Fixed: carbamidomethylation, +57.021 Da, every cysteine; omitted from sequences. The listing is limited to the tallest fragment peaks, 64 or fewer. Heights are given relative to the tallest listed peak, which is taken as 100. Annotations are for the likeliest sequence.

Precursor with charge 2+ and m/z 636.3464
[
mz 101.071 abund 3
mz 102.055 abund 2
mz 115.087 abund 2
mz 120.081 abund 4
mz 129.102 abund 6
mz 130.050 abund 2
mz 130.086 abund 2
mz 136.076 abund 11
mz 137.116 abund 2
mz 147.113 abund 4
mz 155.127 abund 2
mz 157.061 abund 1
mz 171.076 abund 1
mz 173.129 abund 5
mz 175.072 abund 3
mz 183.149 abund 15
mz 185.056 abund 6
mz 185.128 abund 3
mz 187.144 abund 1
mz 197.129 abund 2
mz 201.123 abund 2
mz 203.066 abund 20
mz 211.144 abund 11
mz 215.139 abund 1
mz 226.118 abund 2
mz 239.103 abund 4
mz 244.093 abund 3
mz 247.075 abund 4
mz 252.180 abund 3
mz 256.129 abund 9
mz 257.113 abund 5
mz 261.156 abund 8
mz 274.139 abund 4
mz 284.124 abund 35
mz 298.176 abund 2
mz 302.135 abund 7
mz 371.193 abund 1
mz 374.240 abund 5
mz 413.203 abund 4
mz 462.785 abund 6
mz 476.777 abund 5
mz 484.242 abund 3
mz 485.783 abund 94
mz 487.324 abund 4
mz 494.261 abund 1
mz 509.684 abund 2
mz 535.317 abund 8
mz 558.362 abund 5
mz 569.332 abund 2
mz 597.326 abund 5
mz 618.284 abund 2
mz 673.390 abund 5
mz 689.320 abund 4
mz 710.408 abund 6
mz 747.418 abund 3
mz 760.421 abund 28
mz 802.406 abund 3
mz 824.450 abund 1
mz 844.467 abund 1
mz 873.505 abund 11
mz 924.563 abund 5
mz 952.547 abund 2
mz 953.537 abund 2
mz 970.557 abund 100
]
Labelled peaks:
mz,ion
147.113,y1
261.156,y2
374.240,y3
487.324,y4
558.362,y5
673.390,y6
760.421,y7
873.505,y8
970.557,y9
485.783,y9++
535.317,y10++
203.066,b2
302.135,b3
129.102,y1-H2O
130.086,y1-NH3
952.547,y9-H2O
953.537,y9-NH3
476.777,y9-H2O++
185.056,b2-H2O
284.124,b3-H2O
494.261,b5-H2O
175.072,a2
274.139,a3
173.129,int LS-CO
183.149,int PL-CO
185.128,int AL
197.129,int VP
201.123,int LS
211.144,int PL
298.176,int PLS
413.203,int PLSD
484.242,int PLSDA
597.326,int PLSDAL
ID: N(+0.98)SVPLSDALLNK [0.99]
Mods: deamidation on N1; Elemental formula: C55H94N14O20; Monoisotopic mass: 1270.6769 Da; Precursor error: +1.1 ppm; Protein match: Dual specificity protein kinase TTK (TTK, P33981); Location: 75-86; Taxon: Homo sapiens; Precursor neutral mass: 1270.678 Da; Order not shown by the fragments: N1-S2

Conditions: Taxonomy: Homo sapiens. Sample details: material: cells; strain: 143B.TK- and its rho0 derivative (mixed); method: SILAC labelling, Q Exactive; silac mix: rho0 cells versus parental 143B.TK- cells. Enzyme: trypsin. Fragmentation type: HCD.